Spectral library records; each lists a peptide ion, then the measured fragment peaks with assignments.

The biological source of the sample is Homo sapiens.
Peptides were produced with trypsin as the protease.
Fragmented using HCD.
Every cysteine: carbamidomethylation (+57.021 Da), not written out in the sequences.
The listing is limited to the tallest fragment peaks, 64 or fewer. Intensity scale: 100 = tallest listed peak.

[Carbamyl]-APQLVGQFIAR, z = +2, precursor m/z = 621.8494
790.456;100.0 y7, 691.387;99.5 y6, 226.118;83.9 int. PQ, 903.542;81.2 y8, 547.334;49.9
120.081;49.1 imm. F, 339.202;42.0 int. PQL, 175.119;28.6 y1, 136.076;24.1, 564.828;23.9 y10^2
212.103;22.2 b2, 1031.602;21.2 y9, 419.240;19.8, 129.102;17.6, 133.086;17.2
198.124;15.6 int. PQ-CO, 201.123;14.0, 792.444;13.0, 676.379;13.0, 1075.474;11.0
147.112;10.9, 1014.584;10.7, 438.269;10.5 int. PQLV, 213.087;10.1, 323.135;10.1 b3-NH3
770.377;10.0, 167.081;10.0, 789.466;9.9, 506.310;9.8 y4, 507.302;9.7
173.128;9.1, 1033.535;9.0, 556.816;8.9 y10-NH3^2+i, 130.086;8.8, 200.139;8.8
556.320;8.6 y10-NH3^2, 183.149;8.4, 684.336;8.3, 1015.569;8.1, 215.139;7.9
297.155;7.9, 274.170;7.8, 360.156;7.8, 246.156;7.8 y2, 199.180;7.8
453.245;7.4 b4, 211.144;7.0, 410.231;6.8, 751.288;6.7, 507.797;6.6
261.159;6.6 int. FI, 228.134;6.5, 159.092;6.5, 197.129;6.5, 141.102;6.4
233.163;6.4 int. FI-CO, 187.144;6.3, 340.160;6.1 b3, 1016.542;6.1, 634.366;6.0 y5
183.113;6.0, 1180.602;6.0, 177.113;5.9, 185.165;5.6
Conf.: 0.99

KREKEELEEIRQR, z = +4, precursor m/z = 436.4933
286.685;100.0 y4^2, 432.237;93.2 p-NH3^4, 432.487;85.4 p-NH3^4+i, 472.269;54.6 y7^2, 536.791;44.3 y8^2
415.728;28.0 y6^2, 601.312;23.9 y9^2, 586.302;15.5 b9^2, 428.233;15.0, 427.982;15.0
129.102;14.2, 414.247;14.0 b3, 351.207;12.1 y5^2, 442.251;11.6 y3-NH3, 327.685;11.4 b5-NH3^2
427.735;11.4, 527.786;11.2 y8-H2O^2, 327.190;11.2 b5-H2O^2, 318.677;11.1, 175.119;10.2 y1
538.956;10.1 y12^3, 518.236;10.1, 263.161;9.9 b4-NH3^2, 303.178;8.3 y2, 592.308;8.1 y9-H2O^2
431.991;8.1 p-H2O^4, 577.791;7.7 b9-NH3^2, 542.350;7.5, 268.177;6.5 b2-NH3, 443.260;6.4
336.195;6.3 b5^2, 240.135;6.2, 400.716;5.9 b6^2, 244.166;5.9, 525.320;5.6
392.206;5.4 b6-NH3^2, 397.219;5.1 b3-NH3, 813.424;4.9 y6-NH3, 800.430;4.7 b6, 406.722;4.6 y6-H2O^2
313.685;4.6, 684.378;4.6 y5-NH3, 521.779;4.5 b8^2, 555.337;4.3 y4-NH3, 457.259;4.3 b7^2
215.139;4.2, 577.296;4.2 b9-H2O^2, 197.129;4.1, 271.674;4.1 b4^2, 179.049;3.9
275.124;3.9, 259.093;3.9 int. EE, 434.748;3.9, 423.480;3.7, 696.313;3.7
241.082;3.5 int. EE-H2O, 425.226;3.5, 529.620;3.4, 431.274;3.3, 685.366;3.3
654.352;3.2 b5-NH3, 396.234;3.1 b3-H2O, 568.785;3.0, 532.951;3.0
Conf.: 0.99